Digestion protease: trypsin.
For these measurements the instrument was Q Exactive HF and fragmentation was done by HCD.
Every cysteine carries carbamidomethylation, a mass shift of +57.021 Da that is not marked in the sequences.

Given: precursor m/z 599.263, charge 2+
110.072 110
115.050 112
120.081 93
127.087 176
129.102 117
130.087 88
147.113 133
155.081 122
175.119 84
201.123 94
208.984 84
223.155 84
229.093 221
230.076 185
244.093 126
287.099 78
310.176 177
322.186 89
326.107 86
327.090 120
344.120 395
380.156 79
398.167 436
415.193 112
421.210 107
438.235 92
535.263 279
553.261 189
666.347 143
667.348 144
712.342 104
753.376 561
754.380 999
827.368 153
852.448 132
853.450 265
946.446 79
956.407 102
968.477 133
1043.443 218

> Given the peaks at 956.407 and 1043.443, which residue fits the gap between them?
Observed difference: 87.036. Matching residue: serine (S). Residue mass: 87.032.

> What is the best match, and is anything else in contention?
GPSEDFNEFR
Confidence: 0.99
Could also be: none

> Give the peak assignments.
120.081,imm F
127.087,a2
155.081,b2
175.119,y1
322.186,y2
712.342,y5
827.368,y6
956.407,y7
1043.443,y8

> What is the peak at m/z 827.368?
The peak at m/z 827.368 is assigned to y6, which represents the last 6 residues (DFNEFR), charge 1+.

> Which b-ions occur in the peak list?
b2.